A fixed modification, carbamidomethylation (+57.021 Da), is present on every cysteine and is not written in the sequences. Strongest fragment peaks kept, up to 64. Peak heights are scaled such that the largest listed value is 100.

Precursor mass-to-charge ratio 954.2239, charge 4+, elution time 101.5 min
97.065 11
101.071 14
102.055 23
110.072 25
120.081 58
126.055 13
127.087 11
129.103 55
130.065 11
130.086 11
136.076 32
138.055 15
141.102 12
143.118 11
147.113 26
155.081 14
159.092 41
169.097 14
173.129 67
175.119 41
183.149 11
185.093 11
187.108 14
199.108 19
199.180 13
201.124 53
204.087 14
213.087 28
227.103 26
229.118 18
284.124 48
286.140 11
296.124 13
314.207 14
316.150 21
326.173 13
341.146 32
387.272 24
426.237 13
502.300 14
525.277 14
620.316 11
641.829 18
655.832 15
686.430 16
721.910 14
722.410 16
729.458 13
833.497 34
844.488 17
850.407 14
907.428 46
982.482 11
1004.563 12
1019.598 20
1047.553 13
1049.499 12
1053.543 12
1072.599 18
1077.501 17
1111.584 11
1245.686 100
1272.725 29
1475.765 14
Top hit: RPEAAKEEAAWASSSAGNPADGLATEPESVFALDVLR as its M+1 isotope
Certainty: highly likely, 90%
Close rivals: -
PTMs: none
Calculated mass: 3811.8653 Da
Bond coverage: 16 of 36
Protein match: Surfeit locus protein 6 (SURF6, O75683)
Protein positions: 82-118
Residues the ladder does not order: R1-A5, K6-A9, S13-G17, P19-G22, L23-A24, T25-E26, P27-E28, S29-V30, A32-L33, V35-L36
Labelled peaks:
y(11): 1245.686
Imm-F: 120.081
internal PAD: 284.124
b(18)(2+): 907.428
Imm-W: 159.092
y(1): 175.119
y(7): 833.497
internal PADG: 341.146
y(3): 387.272
Imm-E: 102.055
internal ESV: 316.150
y(9): 1019.598
b(22)(2+): 1077.501
y(6): 686.430
b(12)(2+): 655.832
b(17)(2+): 850.407
y(13): 1475.765
y(4): 502.300
b(5): 525.277
b(10): 1053.543
internal DGL: 286.140
b(11)(2+): 620.316
b(9): 982.482

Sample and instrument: Species of origin: Homo sapiens. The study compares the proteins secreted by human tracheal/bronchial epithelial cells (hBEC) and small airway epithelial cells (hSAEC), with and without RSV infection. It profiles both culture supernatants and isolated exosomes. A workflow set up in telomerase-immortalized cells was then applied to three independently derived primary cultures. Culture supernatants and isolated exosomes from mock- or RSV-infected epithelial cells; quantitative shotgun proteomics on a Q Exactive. The protease here was trypsin. Precursors were fragmented using HCD.